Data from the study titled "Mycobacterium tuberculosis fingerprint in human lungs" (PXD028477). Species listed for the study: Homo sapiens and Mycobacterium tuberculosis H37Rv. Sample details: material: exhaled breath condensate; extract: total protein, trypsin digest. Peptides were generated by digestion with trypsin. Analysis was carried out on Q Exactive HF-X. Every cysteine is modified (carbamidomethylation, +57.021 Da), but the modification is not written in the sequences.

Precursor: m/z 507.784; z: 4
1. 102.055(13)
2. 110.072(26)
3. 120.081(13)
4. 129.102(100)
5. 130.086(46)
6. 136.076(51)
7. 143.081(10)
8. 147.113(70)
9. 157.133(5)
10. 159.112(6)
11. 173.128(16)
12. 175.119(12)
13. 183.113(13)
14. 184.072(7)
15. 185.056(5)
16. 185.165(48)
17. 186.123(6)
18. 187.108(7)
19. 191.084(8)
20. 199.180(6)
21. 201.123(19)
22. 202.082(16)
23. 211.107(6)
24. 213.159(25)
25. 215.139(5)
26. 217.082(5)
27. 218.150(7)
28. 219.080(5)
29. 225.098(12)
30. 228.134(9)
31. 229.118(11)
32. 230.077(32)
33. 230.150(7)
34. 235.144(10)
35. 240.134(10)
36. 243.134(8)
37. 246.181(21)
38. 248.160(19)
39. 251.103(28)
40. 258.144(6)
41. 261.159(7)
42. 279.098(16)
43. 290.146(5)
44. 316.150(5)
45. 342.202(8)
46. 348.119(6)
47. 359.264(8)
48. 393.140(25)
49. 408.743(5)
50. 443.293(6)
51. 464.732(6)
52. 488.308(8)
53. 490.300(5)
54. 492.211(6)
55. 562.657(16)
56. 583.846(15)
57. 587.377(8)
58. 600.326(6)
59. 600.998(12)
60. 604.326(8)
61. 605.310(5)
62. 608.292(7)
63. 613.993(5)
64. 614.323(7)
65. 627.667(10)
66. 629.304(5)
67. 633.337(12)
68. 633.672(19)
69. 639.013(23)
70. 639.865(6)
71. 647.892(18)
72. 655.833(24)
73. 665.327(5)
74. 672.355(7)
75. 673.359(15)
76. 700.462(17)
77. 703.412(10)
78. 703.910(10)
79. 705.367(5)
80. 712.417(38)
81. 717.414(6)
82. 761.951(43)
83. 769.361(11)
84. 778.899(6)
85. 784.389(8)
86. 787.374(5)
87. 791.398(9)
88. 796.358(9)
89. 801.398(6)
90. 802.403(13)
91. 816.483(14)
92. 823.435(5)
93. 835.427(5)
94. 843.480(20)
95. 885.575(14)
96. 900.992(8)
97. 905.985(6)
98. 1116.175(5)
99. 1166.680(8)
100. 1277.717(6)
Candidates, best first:
  INDYVEKGSHGKIVELVK 0.99
Modifications: none | Molecular formula: C91H150N24O28 | Share of listed intensity explained: 51% | Bond coverage: 14 of 17 | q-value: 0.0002 | Protein match: Alpha-1-antiproteinase (SERPINA1, P34955) | Residues: 179-196 | Residues the ladder does not order: G8-H10, G11-K12
Fragment ions:
129.102	y1-H2O
147.113	y1
136.076	immonium Y
130.086	y1-NH3
761.951	y14 2+
712.417	y13 2+
110.072	immonium H
393.140	internal NDY
655.833	b12-H2O 2+
639.013	y17 3+
246.181	y2
843.480	y15 2+
647.892	y12 2+
700.462	y6
562.657	y15 3+
583.846	y11 2+
885.575	y8
102.055	immonium E
600.998	y16 3+
703.910	y13-NH3 2+
703.412	y13-H2O 2+
228.134	b2
342.202	internal IVE
359.264	y3
587.377	y5
1166.680	y11
488.308	y4
900.992	y16 2+
211.107	b2-NH3
443.293	y8 2+
492.211	internal NDYV
835.427	b15 2+